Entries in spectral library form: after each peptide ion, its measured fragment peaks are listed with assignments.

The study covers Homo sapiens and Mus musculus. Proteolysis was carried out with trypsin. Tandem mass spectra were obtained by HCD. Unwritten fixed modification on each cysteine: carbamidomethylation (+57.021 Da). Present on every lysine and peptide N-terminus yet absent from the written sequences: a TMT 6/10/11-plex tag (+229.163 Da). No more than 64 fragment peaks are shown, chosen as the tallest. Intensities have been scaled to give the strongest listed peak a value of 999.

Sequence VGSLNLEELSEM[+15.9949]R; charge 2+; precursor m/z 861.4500
110.071: 22
158.092: 16 y1-NH3
175.119: 57 y1
230.170: 192 tag ion
241.129: 24
258.156: 91 y2-CH4SO
301.243: 91 a1
322.155: 18 y2
329.239: 83 b1
372.178: 10 int(LEE)
376.275: 17
386.260: 28 b2
407.256: 14
445.297: 21 a3
471.778: 14
473.293: 52 b3
474.230: 12 y4-CH4SO
486.303: 10
487.307: 11
558.382: 19 a4
586.375: 40 b4
587.314: 36 y5-CH4SO
672.418: 12 a5
700.418: 90 b5
716.355: 33 y6-CH4SO
764.435: 14
785.506: 13 a6
786.433: 73
808.434: 14
813.502: 51 b6
814.466: 12
820.444: 42
829.451: 999 precursor-CH4SO++
845.393: 15 y7-CH4SO
852.444: 13 precursor-H2O++
853.936: 31
942.543: 70 b7
958.484: 23 y8-CH4SO
1043.591: 16 a8
1055.505: 14
1071.583: 95 b8
1072.545: 39
1184.670: 34 b9
1185.617: 26 y10-CH4SO
1253.674: 11
1271.696: 27 b10
1272.644: 24 y11-CH4SO
1281.605: 10
1329.658: 102 y12-CH4SO
1372.760: 15
1400.739: 32 b11
1428.725: 34
1482.730: 11
1483.760: 20
1499.760: 52
1500.767: 99
1503.771: 65
1544.783: 20
Match confidence: 99%

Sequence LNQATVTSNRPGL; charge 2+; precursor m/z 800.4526
173.150: 61
175.118: 52
176.159: 38
181.096: 31
188.159: 69
193.253: 30
194.236: 29
199.107: 31
221.193: 31
230.144: 53
230.170: 999 tag ion
248.180: 63
254.125: 39
273.214: 40
279.429: 29
280.168: 41
286.176: 119 y3
301.207: 91
315.259: 306 a1
343.254: 516 b1
369.213: 37
376.276: 126
386.295: 107
387.225: 66
414.292: 743
429.293: 34
436.275: 39
457.299: 71 b2
458.261: 54
464.271: 125
489.367: 34
557.366: 58 a3
585.356: 109 b3
611.335: 46
612.394: 138
643.871: 68
656.389: 86 b4
657.872: 104 b10++
683.461: 70
711.463: 120
713.425: 54
718.469: 56
729.465: 49
735.457: 52
736.425: 125
743.910: 162
757.444: 301 b5
768.415: 174
783.427: 119
791.945: 71 precursor-NH3++
856.514: 52 b6
861.489: 40
944.516: 72 y9
957.546: 63 b7
1015.559: 67 y10
1143.597: 44 y11
1240.593: 89
1257.650: 116 y12
1370.739: 61
1377.718: 49
1441.769: 131
1442.769: 213
1444.796: 84
1445.783: 119
Match confidence: 99%

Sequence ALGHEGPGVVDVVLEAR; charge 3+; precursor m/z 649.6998
110.071: 388 imm H
155.081: 197 int(GP)
156.076: 69
175.118: 253 y1
212.102: 127 int(GPG)
226.154: 115
229.128: 62 y2-NH3
230.169: 167 tag ion
246.155: 502 y2
254.149: 162 int(PGV)
273.212: 58 a1
283.176: 177
290.691: 537
301.206: 132 b1
304.689: 662 b4++
311.171: 57 int(GPGV)
314.170: 153 int(VVD)
355.213: 140
369.131: 65
369.210: 529 b5++
375.198: 56 y3
376.275: 127
388.715: 117 b6-H2O++
397.721: 894 b6++
414.290: 183 b2
446.246: 183 b7++
460.760: 184
465.752: 161 b8-H2O++
468.245: 78 int(PGVVD)
471.250: 61 y4-NH3
471.312: 999 b3
474.758: 892 b8++
488.282: 187 y4
501.289: 144
510.295: 598
524.292: 358 b9++
544.788: 68
561.309: 106
573.828: 100 b10++
577.336: 109 y11++
580.377: 284 a4
587.350: 282 y5
606.361: 122
608.370: 543 b4
631.340: 396 b11++
643.694: 60 precursor-H2O+++
666.881: 63
680.872: 95 b12++
686.418: 449 y6
709.415: 133 a5
720.374: 85
730.404: 64 b13++
737.412: 380 b5
753.430: 90
794.434: 316 b6
801.445: 785 y7
900.513: 941 y8
999.579: 229 y9
1056.601: 315 y10
1153.651: 296 y11
1210.676: 406 y12
1321.713: 55 y13-H2O
1339.704: 83
1340.736: 53
Match confidence: 99%